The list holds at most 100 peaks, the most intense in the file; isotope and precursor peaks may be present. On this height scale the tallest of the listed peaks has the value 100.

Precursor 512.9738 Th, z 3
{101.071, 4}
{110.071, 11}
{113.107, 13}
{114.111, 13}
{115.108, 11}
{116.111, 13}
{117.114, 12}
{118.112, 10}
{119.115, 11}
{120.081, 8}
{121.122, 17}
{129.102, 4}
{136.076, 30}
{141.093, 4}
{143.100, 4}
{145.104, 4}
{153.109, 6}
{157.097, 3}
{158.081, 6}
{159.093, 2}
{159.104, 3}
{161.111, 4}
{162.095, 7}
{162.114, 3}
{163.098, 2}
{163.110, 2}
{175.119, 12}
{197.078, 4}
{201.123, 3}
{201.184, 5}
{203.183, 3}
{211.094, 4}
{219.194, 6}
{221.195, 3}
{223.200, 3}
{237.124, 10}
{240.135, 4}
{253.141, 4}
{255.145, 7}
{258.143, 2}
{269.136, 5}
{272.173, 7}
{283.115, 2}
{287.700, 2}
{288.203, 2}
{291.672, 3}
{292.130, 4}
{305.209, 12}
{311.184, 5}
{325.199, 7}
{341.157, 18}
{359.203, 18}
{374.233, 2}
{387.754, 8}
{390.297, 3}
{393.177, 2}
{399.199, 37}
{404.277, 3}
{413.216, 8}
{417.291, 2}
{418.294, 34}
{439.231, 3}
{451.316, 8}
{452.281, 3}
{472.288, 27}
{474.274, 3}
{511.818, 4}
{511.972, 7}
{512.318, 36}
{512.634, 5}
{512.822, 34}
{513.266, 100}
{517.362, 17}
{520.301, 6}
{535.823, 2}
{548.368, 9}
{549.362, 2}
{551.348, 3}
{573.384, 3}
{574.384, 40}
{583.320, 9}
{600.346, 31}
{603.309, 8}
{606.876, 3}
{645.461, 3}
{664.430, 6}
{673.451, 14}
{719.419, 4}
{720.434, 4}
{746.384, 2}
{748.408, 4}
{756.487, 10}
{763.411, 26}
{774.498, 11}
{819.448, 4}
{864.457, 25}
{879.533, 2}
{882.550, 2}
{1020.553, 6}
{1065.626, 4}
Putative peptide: [iTRAQ8plex]-LVGVTYQISPR
Probability correct: 99%
Elemental formula: C63[13C]7H117N18[15N]O19 | Calculated mass: 1535.8978 Da | Precursor mass error: +1.1 ppm | Intensity explained: 49% | Bonds covered: 10 of 10 | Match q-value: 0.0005 | Protein: ENTH domain-containing protein (PTTT1_LOCUS24079, A0A8J9S9L4) | Residues: 280-290 | Residues the ladder does not order: none
Labelled peaks: 101.071: imm(Q) | 113.107: tag reporter | 114.111: tag reporter | 115.108: tag reporter | 116.111: tag reporter | 117.114: tag reporter | 118.112: tag reporter | 119.115: tag reporter | 121.122: tag reporter | 129.102: int(VG-CO) | 136.076: imm(Y) | 157.097: int(VG) | 175.119: y1 | 201.123: int(VT) | 240.135: int(GVT-H2O) | 255.145: y2-NH3 | 258.143: int(GVT) | 272.173: y2 | 291.672: y5-H2O^2+ | 292.130: int(YQ) | 359.203: y3 | 390.297: a1 | 393.177: int(TYQ) | 418.294: b1 | 472.288: y4 | 517.362: b2 | 574.384: b3 | 583.320: y5-NH3 | 600.346: y5 | 645.461: a4 | 673.451: b4 | 746.384: y6-NH3 | 756.487: b5-H2O | 763.411: y6 | 774.498: b5 | 864.457: y7 | 1020.553: y9 | 1065.626: b7

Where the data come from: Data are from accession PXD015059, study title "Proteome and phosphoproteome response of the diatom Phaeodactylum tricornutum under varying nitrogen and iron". The sample analysed here came from Phaeodactylum tricornutum. The sample: material: cells. The proteins underwent trypsin digestion. Instrument used: LTQ Orbitrap Velos.